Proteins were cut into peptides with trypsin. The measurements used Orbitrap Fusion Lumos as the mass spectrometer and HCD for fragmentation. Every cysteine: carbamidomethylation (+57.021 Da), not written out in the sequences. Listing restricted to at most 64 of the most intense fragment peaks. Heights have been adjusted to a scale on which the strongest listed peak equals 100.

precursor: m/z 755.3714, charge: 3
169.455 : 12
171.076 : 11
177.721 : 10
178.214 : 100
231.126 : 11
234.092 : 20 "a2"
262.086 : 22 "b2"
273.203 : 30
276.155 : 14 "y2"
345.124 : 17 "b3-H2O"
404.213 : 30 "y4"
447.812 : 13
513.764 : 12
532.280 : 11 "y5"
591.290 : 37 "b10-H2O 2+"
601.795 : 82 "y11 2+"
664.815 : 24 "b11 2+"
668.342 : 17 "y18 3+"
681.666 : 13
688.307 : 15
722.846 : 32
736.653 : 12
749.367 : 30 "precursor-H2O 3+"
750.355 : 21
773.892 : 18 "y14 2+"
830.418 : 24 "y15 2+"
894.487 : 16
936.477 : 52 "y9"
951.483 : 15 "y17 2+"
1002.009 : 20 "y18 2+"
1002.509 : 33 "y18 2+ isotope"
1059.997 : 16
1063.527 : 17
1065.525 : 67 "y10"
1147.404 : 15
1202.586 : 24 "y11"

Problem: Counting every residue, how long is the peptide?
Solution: Peptide length = 20 residues.

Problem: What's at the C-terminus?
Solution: Residue: lysine (K).

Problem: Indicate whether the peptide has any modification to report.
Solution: No.

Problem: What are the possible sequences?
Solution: CTTNKLSEKHEGSFLQGAEK
Confidence: 99%